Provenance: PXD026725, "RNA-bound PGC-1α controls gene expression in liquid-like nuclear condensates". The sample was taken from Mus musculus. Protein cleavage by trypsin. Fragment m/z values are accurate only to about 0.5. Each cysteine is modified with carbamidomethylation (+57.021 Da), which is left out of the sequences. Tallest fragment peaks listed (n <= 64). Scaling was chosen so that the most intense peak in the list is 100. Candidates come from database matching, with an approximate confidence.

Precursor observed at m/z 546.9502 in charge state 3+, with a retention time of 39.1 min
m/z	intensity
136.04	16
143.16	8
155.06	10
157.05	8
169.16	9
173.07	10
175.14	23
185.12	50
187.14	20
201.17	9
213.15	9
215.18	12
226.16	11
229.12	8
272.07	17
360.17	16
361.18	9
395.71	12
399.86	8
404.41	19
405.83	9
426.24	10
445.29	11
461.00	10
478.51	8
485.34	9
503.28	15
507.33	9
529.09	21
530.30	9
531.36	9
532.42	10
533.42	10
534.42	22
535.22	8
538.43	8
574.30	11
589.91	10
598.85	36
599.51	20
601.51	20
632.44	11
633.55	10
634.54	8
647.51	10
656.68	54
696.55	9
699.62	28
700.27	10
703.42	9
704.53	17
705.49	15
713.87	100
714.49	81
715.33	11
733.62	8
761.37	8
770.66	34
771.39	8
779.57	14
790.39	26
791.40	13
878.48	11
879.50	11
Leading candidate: VIDDEFLPQRGHGR
Estimated confidence: 0.99
Next best: nothing close
Mods: none
Calculated monoisotopic mass: 1637.8274 Da
Mass error: +0.8 ppm
Matched intensity: 37%
Cleavages seen: 10 of 13
From protein: Microtubule-associated protein (Map4, A0A0G2JFH2)
Protein positions: 108-121
Precursor neutral mass: 1637.829 Da
Assigned peaks:
- 175.14: y1
- 185.12: a2
- 213.15: b2
- 404.41: y7++
- 426.24: y4
- 461.00: y8++
- 534.42: y9++
- 598.85: y10++
- 656.68: y11++
- 704.53: b12++
- 713.87: y12++
- 761.37: y13-H2O++
- 770.66: y13++